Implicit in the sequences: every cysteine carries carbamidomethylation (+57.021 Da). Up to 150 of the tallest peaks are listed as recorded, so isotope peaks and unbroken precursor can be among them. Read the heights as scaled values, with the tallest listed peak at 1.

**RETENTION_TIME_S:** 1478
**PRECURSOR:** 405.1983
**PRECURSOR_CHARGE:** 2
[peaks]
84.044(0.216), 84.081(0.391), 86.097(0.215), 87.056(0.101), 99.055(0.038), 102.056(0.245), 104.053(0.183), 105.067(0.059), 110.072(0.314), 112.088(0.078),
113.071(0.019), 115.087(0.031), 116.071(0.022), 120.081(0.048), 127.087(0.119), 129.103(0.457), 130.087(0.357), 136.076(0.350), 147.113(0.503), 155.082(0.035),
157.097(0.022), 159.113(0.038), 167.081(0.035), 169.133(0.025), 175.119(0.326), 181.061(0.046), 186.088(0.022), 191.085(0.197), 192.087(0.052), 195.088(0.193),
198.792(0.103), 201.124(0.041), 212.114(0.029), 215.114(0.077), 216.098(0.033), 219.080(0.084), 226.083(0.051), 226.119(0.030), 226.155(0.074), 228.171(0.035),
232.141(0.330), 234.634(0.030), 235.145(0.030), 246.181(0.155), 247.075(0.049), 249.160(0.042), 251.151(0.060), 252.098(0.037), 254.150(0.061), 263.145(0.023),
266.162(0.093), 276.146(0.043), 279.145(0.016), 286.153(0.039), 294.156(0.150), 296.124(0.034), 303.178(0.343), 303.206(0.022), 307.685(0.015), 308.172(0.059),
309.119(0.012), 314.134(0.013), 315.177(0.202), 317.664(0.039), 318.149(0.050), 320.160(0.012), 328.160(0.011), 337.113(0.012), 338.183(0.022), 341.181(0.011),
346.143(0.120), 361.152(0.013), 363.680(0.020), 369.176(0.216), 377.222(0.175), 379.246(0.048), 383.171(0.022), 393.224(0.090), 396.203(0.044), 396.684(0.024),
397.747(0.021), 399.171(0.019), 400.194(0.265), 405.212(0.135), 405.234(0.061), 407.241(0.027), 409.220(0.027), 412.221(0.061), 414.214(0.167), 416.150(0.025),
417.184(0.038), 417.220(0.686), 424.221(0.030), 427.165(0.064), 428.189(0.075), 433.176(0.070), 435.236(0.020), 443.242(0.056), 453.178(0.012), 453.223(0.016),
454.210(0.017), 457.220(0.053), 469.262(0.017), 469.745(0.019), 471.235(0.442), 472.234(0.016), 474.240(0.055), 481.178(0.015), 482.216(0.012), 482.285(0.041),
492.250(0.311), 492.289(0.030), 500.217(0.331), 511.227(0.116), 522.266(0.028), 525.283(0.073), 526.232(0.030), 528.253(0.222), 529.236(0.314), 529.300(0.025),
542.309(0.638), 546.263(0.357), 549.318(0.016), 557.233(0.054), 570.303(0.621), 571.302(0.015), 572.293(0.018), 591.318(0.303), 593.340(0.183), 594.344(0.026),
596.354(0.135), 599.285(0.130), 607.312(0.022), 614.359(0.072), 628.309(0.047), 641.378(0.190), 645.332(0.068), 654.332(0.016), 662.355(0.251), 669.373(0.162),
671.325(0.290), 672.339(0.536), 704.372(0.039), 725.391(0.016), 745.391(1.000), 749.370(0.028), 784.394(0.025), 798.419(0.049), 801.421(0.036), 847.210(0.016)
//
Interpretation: M(ox)AVDMVK
ID confidence: 0.99
Molecular formula: C33H60N8O11S2; Calculated mass: 808.3823 Da; Precursor mass error: -0.3 ppm; Cleavages seen: 6 of 6; Protein: Pyruvate, phosphate dikinase (ppdK, A0A0B7GVS2); Residues whose order the peaks leave open: none
Annotated peaks: 147.113 (y1); 129.103 (y1-H2O); 84.081 (K-NH3 immonium); 130.087 (y1-NH3); 500.217 (b5-CH4SO); 492.250 (y4); 591.318 (y5); 662.355 (y6); 369.176 (b4-CH4SO); 191.085 (a2); 104.053 (M immonium); 377.222 (y3); 246.181 (y2); 599.285 (b6-CH4SO); 219.080 (b2); 433.176 (b4); 645.332 (y6-NH3); 254.150 (b3-CH4SO); 474.240 (y4-H2O); 192.087 (a2 isotope); 318.149 (b3); 155.082 (b2-CH4SO); 228.171 (y2-H2O); 396.684 (precursor-NH3^2)
Likely co-fragmented peptide: YIHGVVENAGR (3+, m/z 405.55): 175.119 (y1); 232.141 (y2); 303.178 (y3); 414.214 (b3); 417.220 (y4); 471.235 (b4); 546.263 (y5); 570.303 (b5); 669.373 (b6); 798.419 (b7); 801.421 (y8)

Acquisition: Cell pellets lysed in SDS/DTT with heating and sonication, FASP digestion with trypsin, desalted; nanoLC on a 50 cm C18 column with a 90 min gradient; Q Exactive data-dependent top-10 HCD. Conditions of this sample: organism: Treponema phagedenis; material: cell pellet. The digestion used trypsin. The experiment used Q Exactive as its mass spectrometer.